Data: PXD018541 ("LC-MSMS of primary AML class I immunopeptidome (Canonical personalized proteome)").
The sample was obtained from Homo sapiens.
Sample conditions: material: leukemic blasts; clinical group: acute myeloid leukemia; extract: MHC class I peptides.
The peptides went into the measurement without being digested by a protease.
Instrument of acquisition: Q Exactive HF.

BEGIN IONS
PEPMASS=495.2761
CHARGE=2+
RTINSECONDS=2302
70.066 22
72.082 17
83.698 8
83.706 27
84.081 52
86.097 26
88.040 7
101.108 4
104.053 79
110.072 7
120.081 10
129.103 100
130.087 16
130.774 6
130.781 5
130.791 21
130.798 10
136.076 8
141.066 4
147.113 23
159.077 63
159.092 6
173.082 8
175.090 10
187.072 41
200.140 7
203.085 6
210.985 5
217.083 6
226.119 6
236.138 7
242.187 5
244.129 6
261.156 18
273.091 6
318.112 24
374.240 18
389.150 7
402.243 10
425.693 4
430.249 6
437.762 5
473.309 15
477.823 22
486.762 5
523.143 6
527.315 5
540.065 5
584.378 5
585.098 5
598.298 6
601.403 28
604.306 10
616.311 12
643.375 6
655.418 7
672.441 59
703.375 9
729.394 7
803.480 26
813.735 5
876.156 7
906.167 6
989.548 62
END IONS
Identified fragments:
ion	m/z
y(1) +K	147.11
y(2) +N	261.16
y(3) +L	374.24
y(4) +V	473.31
y(5) +K	601.40
y(6) +A	672.44
y(7) +M	803.48
y(7)²⁺	402.24
y(8)²⁺ +A	437.76
b(2) +DA	187.07
b(3) +M	318.11
b(4) +A	389.15
b(6) +KV	616.31
b(7) +L	729.39
y(1)-H2O	129.10
y(1)-NH3	130.09
y(2)-NH3	244.13
y(5)-NH3	584.38
y(6)-NH3	655.42
b(6)-H2O	598.30
a(1)	88.04
a(2)	159.08
p-NH3²⁺	486.76
p	989.55
internal-AM-CO	175.09
internal-AK	200.14
internal-AM	203.09
internal-MAKV	430.25
imm(V)	72.08
imm(K-NH3)	84.08
imm(L/I)	86.10
imm(K)	101.11
imm(M)	104.05
Shortlist:
  DAMAKVLNK (very strong)
PTMs: none
Calculated mass: 988.5376 Da
Precursor error: +0.1 ppm
Intensity explained: 74%
Bond coverage: 8 of 8
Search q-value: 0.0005
From protein: RRP15-like protein (RRP15, Q9Y3B9)
Protein positions: 94-102
Protein's organism: Homo sapiens
Measured neutral mass: 988.538 Da
Stretches of unproven order: none